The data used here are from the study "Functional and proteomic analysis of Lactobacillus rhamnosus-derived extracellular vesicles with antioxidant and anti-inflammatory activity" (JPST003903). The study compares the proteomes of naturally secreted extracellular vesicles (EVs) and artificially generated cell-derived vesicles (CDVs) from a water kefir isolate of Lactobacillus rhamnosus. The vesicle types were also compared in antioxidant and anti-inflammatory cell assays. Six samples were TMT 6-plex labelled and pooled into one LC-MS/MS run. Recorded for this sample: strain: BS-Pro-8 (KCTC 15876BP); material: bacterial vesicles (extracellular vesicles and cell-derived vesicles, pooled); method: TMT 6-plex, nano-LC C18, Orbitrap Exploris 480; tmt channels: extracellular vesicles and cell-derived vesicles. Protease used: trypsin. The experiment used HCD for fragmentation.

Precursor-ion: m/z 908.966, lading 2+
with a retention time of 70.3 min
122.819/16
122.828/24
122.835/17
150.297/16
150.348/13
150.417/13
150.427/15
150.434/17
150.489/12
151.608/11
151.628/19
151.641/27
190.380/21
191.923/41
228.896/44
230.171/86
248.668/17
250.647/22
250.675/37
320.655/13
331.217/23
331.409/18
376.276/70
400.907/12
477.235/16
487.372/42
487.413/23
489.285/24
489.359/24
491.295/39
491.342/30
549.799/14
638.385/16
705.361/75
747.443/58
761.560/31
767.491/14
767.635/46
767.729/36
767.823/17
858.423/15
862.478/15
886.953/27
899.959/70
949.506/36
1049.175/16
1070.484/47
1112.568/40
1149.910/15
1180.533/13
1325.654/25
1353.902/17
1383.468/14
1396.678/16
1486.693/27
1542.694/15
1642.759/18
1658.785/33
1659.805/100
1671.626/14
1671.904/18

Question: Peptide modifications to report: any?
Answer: Yes, it has a TMT 6/10/11-plex tag on the N-terminus and a TMT 6/10/11-plex tag on K12.

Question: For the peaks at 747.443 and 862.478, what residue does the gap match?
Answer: Gap: 115.035 | Match: aspartate (D) | Residue mass: 115.027

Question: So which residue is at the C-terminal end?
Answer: Lysine, written K.

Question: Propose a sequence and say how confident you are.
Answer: [TMT6plex]-TGTTDYSDEELK[TMT6plex] [0.99]

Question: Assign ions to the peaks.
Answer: y1 376.276 | y2 489.359 | y4 747.443 | y5 862.478 | y6 949.506 | y7 1112.568 | b1 331.217 | b3 489.285 | b5 705.361 | b8 1070.484 | parent-H2O^2 899.959 | intact tag 230.171

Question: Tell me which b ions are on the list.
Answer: b1, b3, b5 and b8.